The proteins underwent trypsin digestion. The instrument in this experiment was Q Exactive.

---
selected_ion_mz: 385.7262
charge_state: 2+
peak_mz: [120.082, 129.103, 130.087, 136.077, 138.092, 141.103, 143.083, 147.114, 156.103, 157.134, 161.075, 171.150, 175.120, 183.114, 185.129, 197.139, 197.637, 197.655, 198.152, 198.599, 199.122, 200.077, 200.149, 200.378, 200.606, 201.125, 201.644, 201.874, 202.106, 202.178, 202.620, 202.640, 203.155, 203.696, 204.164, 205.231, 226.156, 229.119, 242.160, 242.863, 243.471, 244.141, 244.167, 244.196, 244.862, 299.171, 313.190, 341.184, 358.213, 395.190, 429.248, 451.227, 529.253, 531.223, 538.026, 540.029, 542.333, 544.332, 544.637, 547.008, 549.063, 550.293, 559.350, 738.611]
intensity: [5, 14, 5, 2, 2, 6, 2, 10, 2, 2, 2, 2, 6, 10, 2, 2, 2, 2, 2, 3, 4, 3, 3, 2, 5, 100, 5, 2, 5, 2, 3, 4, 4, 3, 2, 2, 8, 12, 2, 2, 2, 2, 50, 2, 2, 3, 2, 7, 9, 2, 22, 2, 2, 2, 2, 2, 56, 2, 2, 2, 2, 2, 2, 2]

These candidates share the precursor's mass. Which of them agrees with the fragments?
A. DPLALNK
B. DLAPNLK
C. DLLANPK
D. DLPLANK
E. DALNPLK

C, peptide DLLANPK.

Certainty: high, 95%
Matched peaks:
129.103 → y1-H2O
130.087 → y1-NH3
147.114 → y1
157.134 → int LA-CO
185.129 → int LA
201.125 → a2
226.156 → y2-H2O
229.119 → b2
244.167 → y2
299.171 → int LAN
341.184 → y3-NH3
358.213 → y3
429.248 → y4
542.333 → y5